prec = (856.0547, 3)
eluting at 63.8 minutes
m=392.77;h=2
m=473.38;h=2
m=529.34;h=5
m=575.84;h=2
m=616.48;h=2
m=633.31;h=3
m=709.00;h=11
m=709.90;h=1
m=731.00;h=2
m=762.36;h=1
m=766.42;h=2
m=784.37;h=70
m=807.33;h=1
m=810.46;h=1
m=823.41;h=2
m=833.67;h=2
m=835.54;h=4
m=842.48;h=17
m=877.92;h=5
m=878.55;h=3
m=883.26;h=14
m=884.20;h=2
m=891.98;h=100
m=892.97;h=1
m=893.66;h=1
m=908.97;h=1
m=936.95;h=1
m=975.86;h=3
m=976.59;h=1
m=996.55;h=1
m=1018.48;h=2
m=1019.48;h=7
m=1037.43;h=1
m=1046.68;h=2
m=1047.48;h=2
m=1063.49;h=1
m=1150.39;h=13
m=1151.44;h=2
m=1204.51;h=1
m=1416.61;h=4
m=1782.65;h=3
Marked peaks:
- y4, 529.34
- y7 +PAS, 784.37
- y7^2, 392.77
- y8 +V, 883.26
- y12, 1416.61
- y12^2, 709.00
- b9, 1150.39
- b9^2, 575.84
- b13^2, 842.48
- b14 +V, 1782.65
- b14^2, 891.98
- y8 iso1, 884.20
- b9 iso1, 1151.44
Best candidate: C[Carbamidomethyl]RNPAYC[Carbamidomethyl]DIPC[Carbamidomethyl]YLVPASPC[Carbamidomethyl]PR 0.90
Chemical formula: C109H168N32O32S4
Explained intensity: 81%
Bond coverage: 4 of 20
Source protein: Spider venom protein (NPIL_327891, A0A8X6UUP1)
Observed mass: 2565.142 Da
Order not fixed by the main ion series: C1-I9, P10-L13, P15-S17, P18-R21

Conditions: The sample comes from Nephila pilipes. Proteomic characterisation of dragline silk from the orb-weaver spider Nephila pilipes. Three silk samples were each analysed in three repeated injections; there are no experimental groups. The sample: material: dragline silk. Digestion: trypsin. Spectra were acquired on LTQ Orbitrap. MS2 resolution: low (0.5 m/z tolerance).